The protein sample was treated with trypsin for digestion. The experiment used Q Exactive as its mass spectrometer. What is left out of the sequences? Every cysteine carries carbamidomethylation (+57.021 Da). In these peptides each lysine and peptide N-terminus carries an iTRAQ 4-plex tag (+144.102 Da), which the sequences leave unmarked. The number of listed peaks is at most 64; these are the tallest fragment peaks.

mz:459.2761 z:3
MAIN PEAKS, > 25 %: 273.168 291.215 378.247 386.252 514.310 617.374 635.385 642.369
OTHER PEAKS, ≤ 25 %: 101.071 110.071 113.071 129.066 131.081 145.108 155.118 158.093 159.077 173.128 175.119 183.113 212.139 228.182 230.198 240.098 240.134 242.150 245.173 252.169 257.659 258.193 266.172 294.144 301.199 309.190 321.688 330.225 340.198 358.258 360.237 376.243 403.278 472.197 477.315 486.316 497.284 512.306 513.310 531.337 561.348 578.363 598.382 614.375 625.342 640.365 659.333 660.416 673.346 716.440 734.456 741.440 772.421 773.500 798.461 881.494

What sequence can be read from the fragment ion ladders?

Given a precursor m/z of 459.2761 and a charge of 3+, the neutral mass equals 1374.806 Da.

Start at 19.018 (water plus a proton) and follow the y series from the C-terminus:
y1 291.215: +272.197 = K(+144.10)
y2 378.247: +87.032 = S
y3 477.315: +99.068 = V
y4 578.363: +101.048 = T
y5 635.385: +57.022 = G
y6 734.456: +99.071 = V
Going from the last y ion to the whole peptide (MH+): 641.36 = residues not identified by this step

b series read N-terminus first; origin at a proton (1.007):
b1 273.168: +272.161 = Q with the terminal +144.10
b2 386.252: +113.084 = L/I
b3 514.310: +128.058 = Q
b4 642.369: +128.059 = Q
b5 741.440: +99.071 = V
b6 798.461: +57.021 = G

QLQQVGTVSK is the matched peptide, and its calculated mass is 1374.807 Da. Note that the steps do not separate L from I.

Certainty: near certain
Marked peaks: 378.247: y2, 514.310: b3, 642.369: b4, 386.252: b2, 291.215: y1, 273.168: b1, 617.374: y5-H2O, 635.385: y5, 477.315: y3, 145.108: cleaved tag, 101.071: imm(Q), 486.316: a3, 578.363: y4, 614.375: a4, 625.342: b4-NH3, 309.190: y5-H2O^2, 360.237: y2-H2O, 741.440: b5, 245.173: a1, 358.258: a2, 159.077: internal GT, 716.440: y6-H2O, 798.461: b6, 131.081: internal GT-CO, 242.150: internal LQ, 881.494: b7-H2O, 497.284: b3-NH3, 734.456: y6